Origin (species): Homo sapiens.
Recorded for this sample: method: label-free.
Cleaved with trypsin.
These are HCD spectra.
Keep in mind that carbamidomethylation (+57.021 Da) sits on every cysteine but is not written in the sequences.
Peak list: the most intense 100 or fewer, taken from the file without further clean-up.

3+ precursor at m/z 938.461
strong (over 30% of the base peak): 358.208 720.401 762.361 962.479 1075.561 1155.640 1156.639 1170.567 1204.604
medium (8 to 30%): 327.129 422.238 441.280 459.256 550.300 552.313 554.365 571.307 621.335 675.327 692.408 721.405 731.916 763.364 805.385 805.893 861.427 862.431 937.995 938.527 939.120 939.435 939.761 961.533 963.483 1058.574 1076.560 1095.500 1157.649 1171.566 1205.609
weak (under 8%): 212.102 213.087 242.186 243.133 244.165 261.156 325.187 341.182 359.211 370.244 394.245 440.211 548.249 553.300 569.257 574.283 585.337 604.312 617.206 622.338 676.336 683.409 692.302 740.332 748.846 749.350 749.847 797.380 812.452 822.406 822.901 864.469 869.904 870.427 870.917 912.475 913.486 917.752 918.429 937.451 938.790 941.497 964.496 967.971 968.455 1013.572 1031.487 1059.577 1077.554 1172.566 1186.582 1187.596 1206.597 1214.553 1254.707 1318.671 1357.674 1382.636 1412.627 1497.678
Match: LKQAIEEEGGDPDNIELTVSTDTPNK
Assignment confidence: high, 99%
PTMs: none
Formula: C118H193N31O48
Calculated monoisotopic mass: 2812.3614 Da
Share of listed intensity explained: 50%
Species: Homo sapiens
Residues the ladder does not order: L1-K2, G9-D11, P12-D13, N25-K26
Peak identities: {"261.156": "y(2)", "358.208": "y(3)", "459.256": "y(4)", "574.283": "y(5)", "675.327": "y(6)", "762.361": "y(7)", "861.427": "y(8)", "962.479": "y(9)", "1075.561": "y(10)", "1204.604": "y(11)", "822.406": "y(15)++", "242.186": "b(2)", "370.244": "b(3)", "441.280": "b(4)", "554.365": "b(5)", "683.409": "b(6)", "812.452": "b(7)", "941.497": "b(8)", "1170.567": "b(11)", "1382.636": "b(13)", "748.846": "b(14)++", "805.385": "b(15)++", "869.904": "b(16)++", "341.182": "y(3)-NH3", "1186.582": "y(11)-H2O", "740.332": "b(14)-NH3++", "967.971": "b(18)-H2O++", "968.455": "b(18)-NH3++", "212.102": "int. PN", "213.087": "int. DP", "243.133": "int. IE", "327.129": "int. PDN", "440.211": "int. PDNI", "569.257": "int. PDNIE", "359.211": "y(3) isotope", "676.336": "y(6) isotope", "749.350": "b(14)++ isotope", "749.847": "b(14)++ 2nd isotope", "763.364": "y(7) isotope", "805.893": "b(15)++ isotope", "822.901": "y(15)++ isotope", "862.431": "y(8) isotope", "963.483": "y(9) isotope", "1076.560": "y(10) isotope", "1077.554": "y(10) 2nd isotope", "1171.566": "b(11) isotope", "1172.566": "b(11) 2nd isotope", "1187.596": "y(11)-H2O isotope", "1205.609": "y(11) isotope"}